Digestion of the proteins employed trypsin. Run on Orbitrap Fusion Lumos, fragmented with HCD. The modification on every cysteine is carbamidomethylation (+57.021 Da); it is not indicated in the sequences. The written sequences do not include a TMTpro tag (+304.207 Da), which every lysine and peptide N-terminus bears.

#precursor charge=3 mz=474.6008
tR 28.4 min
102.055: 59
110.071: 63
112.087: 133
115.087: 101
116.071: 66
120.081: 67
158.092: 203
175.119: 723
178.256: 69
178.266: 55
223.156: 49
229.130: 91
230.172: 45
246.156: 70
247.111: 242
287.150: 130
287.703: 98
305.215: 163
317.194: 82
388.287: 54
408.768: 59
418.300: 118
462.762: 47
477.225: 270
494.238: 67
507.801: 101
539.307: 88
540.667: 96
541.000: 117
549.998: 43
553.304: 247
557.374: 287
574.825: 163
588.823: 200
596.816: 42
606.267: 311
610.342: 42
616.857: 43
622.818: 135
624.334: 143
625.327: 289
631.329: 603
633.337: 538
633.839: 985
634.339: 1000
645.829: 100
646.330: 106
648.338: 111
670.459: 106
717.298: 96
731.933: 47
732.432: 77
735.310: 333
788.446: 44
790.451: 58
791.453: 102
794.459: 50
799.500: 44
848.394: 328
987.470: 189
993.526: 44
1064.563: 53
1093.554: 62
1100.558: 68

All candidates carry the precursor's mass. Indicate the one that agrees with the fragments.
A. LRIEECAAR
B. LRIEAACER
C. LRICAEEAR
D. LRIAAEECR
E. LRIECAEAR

Answer: A
Matched b and y ions: 12 for A, 8 for B, 8 for C, 6 for D and 10 for E.

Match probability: 99%
Annotation: 175.12 [y1], 246.16 [y2], 317.19 [y3], 477.23 [y4], 606.27 [y5], 735.31 [y6], 848.39 [y7], 418.30 [b1], 287.70 [b2^2+], 408.77 [b4^2+], 553.30 [b6^2+], 588.82 [b7^2+], 158.09 [y1-NH3], 229.13 [y2-NH3], 717.30 [y6-H2O], 987.47 [y8-NH3], 494.24 [y8-NH3^2+], 557.37 [b2-NH3], 670.46 [b3-NH3], 799.50 [b4-NH3], 102.06 [E immonium], 112.09 [R-NH3 immonium], 305.22 [whole tag]